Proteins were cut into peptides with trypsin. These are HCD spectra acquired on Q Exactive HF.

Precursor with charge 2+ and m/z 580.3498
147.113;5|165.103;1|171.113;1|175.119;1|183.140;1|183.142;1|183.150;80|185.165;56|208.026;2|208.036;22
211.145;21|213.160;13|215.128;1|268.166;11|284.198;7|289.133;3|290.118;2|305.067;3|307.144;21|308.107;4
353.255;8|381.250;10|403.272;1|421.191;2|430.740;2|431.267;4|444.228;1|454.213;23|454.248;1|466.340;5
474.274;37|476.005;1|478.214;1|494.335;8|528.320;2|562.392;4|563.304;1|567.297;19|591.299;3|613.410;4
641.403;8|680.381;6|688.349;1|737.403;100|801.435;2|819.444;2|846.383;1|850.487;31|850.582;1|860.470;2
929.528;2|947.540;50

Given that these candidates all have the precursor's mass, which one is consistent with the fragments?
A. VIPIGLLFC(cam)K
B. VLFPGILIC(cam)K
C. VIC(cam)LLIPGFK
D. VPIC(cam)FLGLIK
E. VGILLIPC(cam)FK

Candidate A. Matched b and y fragment ions: 10 for A, 5 for B, 4 for C, 2 for D and 2 for E.

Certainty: 99%
Fragment matches: y1 (147.113) | y2 (307.144) | y3 (454.213) | y4 (567.297) | y5 (680.381) | y6 (737.403) | y7 (850.487) | y8 (947.540) | y8²⁺ (474.274) | b2 (213.160) | y2-H2O (289.133) | y2-NH3 (290.118) | a2 (185.165) | internal IG (171.113) | internal IP-CO (183.150) | internal IP (211.145) | internal PIG (268.166) | internal IGL (284.198) | internal FC(cam) (308.107) | internal IPIG (381.250) | internal LFC(cam) (421.191) | internal GLLF (431.267) | internal PIGLL (494.335) | internal PIGLLF (641.403)